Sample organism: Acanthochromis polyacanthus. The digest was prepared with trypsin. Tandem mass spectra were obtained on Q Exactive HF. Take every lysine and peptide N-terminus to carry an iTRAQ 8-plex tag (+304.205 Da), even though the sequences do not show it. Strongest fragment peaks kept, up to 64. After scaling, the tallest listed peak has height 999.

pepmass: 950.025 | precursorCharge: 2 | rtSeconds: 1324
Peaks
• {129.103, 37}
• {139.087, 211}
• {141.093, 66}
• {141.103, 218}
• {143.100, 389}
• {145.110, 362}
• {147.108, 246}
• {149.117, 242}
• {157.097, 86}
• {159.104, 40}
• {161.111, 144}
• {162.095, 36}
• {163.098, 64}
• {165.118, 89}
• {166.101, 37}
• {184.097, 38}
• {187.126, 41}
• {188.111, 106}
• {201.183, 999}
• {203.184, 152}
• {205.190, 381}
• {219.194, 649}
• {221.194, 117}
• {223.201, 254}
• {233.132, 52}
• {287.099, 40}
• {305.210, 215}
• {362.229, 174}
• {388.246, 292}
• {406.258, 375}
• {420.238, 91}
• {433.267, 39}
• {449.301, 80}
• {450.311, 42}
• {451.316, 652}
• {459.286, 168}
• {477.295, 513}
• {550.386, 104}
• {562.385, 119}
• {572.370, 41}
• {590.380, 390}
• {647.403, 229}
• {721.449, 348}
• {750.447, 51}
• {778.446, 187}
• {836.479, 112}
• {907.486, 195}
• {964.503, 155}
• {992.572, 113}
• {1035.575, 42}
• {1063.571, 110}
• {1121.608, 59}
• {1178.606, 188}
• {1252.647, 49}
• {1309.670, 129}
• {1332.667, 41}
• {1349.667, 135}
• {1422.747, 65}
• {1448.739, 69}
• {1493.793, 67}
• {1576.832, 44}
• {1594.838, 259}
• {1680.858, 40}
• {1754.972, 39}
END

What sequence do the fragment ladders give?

A neutral mass of 1898.035 Da follows from the precursor at m/z 950.025 with charge 2+.

y series (read from the C-terminus; start 19.018, water plus a proton):
y1 451.316: +432.298 = K(+304.21)
y2 550.386: +99.070 = V
y4 721.449: +171.063 = a gap that may be G + N (this step gives no order)
y5 836.479: +115.030 = D
y 992.572: +156.093 = a gap that may be R, or G + V (this step gives no order)
y 1121.608: +129.036 = E
y 1252.647: +131.039 = M
y 1309.670: +57.023 = G
y 1422.747: +113.077 = L/I
y 1493.793: +71.046 = A
Last y ion to whole peptide (MH+): 405.25 = T with the terminal +304.21

b ladder as read from the N-terminus, with a proton (1.007) as the base:
b1 406.258: +405.251 = T with the terminal +304.21
b2 477.295: +71.037 = A
b3 590.380: +113.085 = L/I
b4 647.403: +57.023 = G
b5 778.446: +131.043 = M
b6 907.486: +129.040 = E
b7 964.503: +57.017 = G
b8 1063.571: +99.068 = V
b9 1178.606: +115.035 = D
b11 1349.667: +171.061 = a gap that may be G + N (this step gives no order)
b12 1448.739: +99.072 = V
Interval from the last b ion to the full peptide (MH+ less H2O): 432.29 = K(+304.21)

What the steps support is TALGMEGVD[171.061 Da]VK; they leave the rest open. Each L may be isoleucine.

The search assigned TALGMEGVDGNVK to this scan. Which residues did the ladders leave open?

The gap of 171.061 is GN, calculated 171.064.
Its calculated mass is 1898.039 Da, and the precursor gives 1898.035.

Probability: 99%
Assigned peaks:
129.103 internal GV-CO
157.097 internal GV
287.099 internal DGN
305.210 cleaved tag
406.258 b1
449.301 a2
451.316 y1
459.286 b2-H2O
477.295 b2
550.386 y2
562.385 a3
572.370 b3-H2O
590.380 b3
647.403 b4
721.449 y4
750.447 a5
778.446 b5
836.479 y5
907.486 b6
964.503 b7
992.572 y7
1035.575 a8
1063.571 b8
1121.608 y8
1178.606 b9
1252.647 y9
1309.670 y10
1349.667 b11
1422.747 y11
1448.739 b12
1493.793 y12